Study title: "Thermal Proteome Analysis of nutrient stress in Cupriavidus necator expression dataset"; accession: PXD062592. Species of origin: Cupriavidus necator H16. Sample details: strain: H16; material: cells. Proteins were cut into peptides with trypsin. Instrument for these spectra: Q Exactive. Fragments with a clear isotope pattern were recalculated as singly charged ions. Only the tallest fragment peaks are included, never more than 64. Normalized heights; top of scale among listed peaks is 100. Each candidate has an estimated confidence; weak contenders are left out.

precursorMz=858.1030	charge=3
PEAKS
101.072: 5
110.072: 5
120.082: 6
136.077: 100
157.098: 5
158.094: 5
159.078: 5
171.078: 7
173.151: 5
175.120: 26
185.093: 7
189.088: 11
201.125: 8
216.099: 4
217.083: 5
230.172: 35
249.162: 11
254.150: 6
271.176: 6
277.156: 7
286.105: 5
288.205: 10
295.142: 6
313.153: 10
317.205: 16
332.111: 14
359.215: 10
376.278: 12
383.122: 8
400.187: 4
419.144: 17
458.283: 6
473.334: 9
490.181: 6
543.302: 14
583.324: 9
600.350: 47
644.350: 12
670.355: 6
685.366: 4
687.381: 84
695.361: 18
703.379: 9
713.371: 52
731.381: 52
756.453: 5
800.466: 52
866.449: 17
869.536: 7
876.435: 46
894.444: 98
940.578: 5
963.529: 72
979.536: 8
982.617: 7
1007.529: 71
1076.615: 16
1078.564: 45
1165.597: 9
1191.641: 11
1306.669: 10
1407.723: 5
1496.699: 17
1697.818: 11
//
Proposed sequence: (tmt)-SPETSYLASTDDIYISPSQIR [99%]
Modifications: a TMT 6/10/11-plex tag on the N-terminus | Formula: C110[13C]4H179N26[15N]O40 | Calculated mass: 2571.2907 Da | Cleavages seen: 17 of 20 | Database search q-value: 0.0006 | From protein: Transcription termination factor Rho (rho, A0AAE5ZEC5) | Protein positions: 67-87 | Organism: Cupriavidus necator | Measured neutral mass: 2571.287 Da
Explained peaks: 101.072: imm Q, 136.077: imm Y, 157.098: internal SP-CO, 158.094: y1-NH3, 159.078: internal AS, 171.078: internal TS-H2O, 175.120: y1, 185.093: internal SP, 189.088: internal TS, 201.125: internal IS, 216.099: internal SQ, 217.083: internal TD, 230.172: tag ion, 249.162: internal YL-CO, 271.176: y2-NH3, 277.156: internal YL, 288.205: y2, 295.142: internal PSQ-H2O, 313.153: internal PSQ, 317.205: b1, 332.111: internal TDD, 400.187: internal SPSQ, 419.144: internal STDD, 543.302: b3, 583.324: y5-NH3, 600.350: y5, 644.350: b4, 670.355: y6-NH3, 687.381: y6, 695.361: y12-H2O(2+), 713.371: b5-H2O, 731.381: b5, 800.466: y7, 866.449: a6, 876.435: b6-H2O, 894.444: b6, 963.529: y8, 979.536: a7, 1007.529: b7, 1076.615: y9, 1078.564: b8, 1165.597: b9, 1191.641: y10, 1306.669: y11, 1407.723: y12, 1496.699: b12